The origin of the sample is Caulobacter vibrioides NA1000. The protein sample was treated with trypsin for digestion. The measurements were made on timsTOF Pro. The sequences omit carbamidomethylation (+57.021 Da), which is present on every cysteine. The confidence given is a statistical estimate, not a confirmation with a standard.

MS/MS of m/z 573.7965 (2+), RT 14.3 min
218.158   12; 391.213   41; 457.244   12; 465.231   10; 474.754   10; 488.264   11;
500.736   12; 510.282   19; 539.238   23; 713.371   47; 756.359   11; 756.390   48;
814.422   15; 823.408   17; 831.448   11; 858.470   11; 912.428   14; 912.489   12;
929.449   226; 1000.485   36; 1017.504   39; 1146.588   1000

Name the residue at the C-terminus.
Lysine (K)

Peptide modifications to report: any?
No modifications to list.

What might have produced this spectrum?
* AYRPPQTDAK, secure

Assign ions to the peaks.
b3 391.213 | b8^2 465.231 | b4 488.264 | b6 713.371 | y7 756.390 | b7 814.422 | b8-NH3 912.428 | y8 912.489 | b8 929.449 | b9 1000.485 | parent 1146.588

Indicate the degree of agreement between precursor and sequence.
Theoretical m/z = 573.7987, thus error = -3.9 ppm.

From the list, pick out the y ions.
y7 and y8.